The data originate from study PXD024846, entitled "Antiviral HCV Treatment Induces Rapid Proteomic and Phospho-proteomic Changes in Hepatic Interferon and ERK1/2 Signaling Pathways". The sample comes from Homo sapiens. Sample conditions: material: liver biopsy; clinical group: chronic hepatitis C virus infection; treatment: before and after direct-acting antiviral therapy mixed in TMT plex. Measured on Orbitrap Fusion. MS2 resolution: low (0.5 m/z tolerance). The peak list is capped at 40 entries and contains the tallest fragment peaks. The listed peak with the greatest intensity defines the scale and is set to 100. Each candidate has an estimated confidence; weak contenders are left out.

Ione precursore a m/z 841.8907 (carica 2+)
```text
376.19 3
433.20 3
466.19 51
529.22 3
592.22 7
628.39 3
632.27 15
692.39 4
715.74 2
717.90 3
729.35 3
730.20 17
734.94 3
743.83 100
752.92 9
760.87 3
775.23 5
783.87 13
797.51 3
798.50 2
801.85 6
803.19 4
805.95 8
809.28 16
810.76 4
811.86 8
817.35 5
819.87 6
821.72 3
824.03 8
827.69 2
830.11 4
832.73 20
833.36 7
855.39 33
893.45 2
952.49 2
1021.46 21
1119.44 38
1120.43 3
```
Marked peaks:
466.19	y4
1119.44	b9-H3PO4
855.39	b7-H3PO4
832.73	precursor-H2O++
730.20	y6
632.27	y6-H3PO4
529.22	b3
729.35	b5
1120.43	b9-H3PO4 13C
628.39	b4
952.49	b8-H3PO4
Top candidate: [TMT6plex]-LGEVTGS[Phospho]PS[Phospho]PPPR (prob. 0.75); else [TMT6plex]-LGEVT[Phospho]GSPS[Phospho]PPPR (prob. 0.25)
Precursor neutral mass: 1681.767 Da